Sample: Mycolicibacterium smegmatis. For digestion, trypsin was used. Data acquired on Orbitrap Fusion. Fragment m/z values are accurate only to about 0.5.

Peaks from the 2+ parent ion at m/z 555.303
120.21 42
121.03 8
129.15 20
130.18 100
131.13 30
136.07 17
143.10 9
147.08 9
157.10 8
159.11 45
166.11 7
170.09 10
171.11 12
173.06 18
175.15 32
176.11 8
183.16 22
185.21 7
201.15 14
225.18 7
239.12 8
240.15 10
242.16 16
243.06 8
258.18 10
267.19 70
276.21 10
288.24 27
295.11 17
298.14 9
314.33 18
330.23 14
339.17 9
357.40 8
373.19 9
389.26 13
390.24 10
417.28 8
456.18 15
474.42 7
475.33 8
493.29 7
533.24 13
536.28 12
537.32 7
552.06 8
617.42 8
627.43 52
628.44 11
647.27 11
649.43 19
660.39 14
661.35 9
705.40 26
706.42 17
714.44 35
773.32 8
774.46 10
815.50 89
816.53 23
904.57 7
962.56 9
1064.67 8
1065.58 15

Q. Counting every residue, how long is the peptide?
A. Its length is 9 residues.

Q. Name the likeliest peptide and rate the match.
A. FFTSPIELR
Conf.: very strong, 99%

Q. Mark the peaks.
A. 175.15 (y1 +R); 288.24 (y2 +L); 417.28 (y3 +E); 627.43 (y5 +PI); 314.33 (y5 2+); 714.44 (y6 +S); 815.50 (y7 +T); 962.56 (y8 +F); 295.11 (b2 +FF); 157.10 (y1-H2O); 267.19 (a2); 628.44 (y5 13C); 816.53 (y7 13C)

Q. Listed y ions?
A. y1, y2, y3, y5, y6, y7 and y8.

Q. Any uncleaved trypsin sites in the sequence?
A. Missed cleavages: none.